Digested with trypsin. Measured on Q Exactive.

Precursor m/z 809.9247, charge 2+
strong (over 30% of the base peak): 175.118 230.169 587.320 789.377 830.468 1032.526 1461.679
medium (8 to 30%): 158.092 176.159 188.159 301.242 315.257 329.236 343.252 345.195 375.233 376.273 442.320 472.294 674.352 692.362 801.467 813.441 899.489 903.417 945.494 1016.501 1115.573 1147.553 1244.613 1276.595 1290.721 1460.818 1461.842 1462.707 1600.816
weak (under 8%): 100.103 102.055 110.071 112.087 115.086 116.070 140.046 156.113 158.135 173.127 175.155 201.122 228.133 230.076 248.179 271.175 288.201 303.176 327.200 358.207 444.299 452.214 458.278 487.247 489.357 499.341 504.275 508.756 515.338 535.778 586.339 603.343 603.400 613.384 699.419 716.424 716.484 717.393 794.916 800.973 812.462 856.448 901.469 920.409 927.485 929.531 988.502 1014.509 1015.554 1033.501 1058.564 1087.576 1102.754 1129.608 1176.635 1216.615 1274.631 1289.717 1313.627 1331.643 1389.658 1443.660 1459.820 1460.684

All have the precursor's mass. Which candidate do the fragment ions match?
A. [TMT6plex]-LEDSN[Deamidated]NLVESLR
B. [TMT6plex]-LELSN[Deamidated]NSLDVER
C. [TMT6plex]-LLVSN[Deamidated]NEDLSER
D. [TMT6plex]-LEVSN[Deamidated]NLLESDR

Answer A: [TMT6plex]-LEDSN[Deamidated]NLVESLR. Ion types: b and y; matched: 21 for A, 8 for B, 5 for C and 5 for D.

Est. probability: 0.99
Interpreted peaks: 175.12 [y(1) +R]; 288.20 [y(2) +L]; 375.23 [y(3) +S]; 504.28 [y(4) +E]; 603.34 [y(5) +V]; 716.42 [y(6) +L]; 830.47 [y(7) +N]; 945.49 [y(8) +N[Deamidated]]; 1032.53 [y(9) +S]; 1147.55 [y(10) +D]; 1276.60 [y(11) +E]; 343.25 [b(1) +[TMT6plex]-L]; 472.29 [b(2) +E]; 587.32 [b(3) +D]; 674.35 [b(4) +S]; 789.38 [b(5) +N[Deamidated]]; 903.42 [b(6) +N]; 1016.50 [b(7) +L]; 1115.57 [b(8) +V]; 1244.61 [b(9) +E]; 1331.64 [b(10) +S]; 158.09 [y(1)-NH3]; 271.18 [y(2)-NH3]; 358.21 [y(3)-NH3]; 487.25 [y(4)-NH3]; 812.46 [y(7)-H2O]; 813.44 [y(7)-NH3]; 927.49 [y(8)-H2O]; 1014.51 [y(9)-H2O]; 1313.63 [b(10)-H2O]; 315.26 [a(1)]; 444.30 [a(2)]; 988.50 [a(7)]; 1087.58 [a(8)]; 1216.62 [a(9)]; 173.13 [internal SL-CO]; 201.12 [internal SL]; 228.13 [internal NL]; 230.08 [internal N[Deamidated]N]; 327.20 [internal NLV]; 102.06 [imm(E)]; 112.09 [imm(R-NH3)]; 230.17 [tag ion]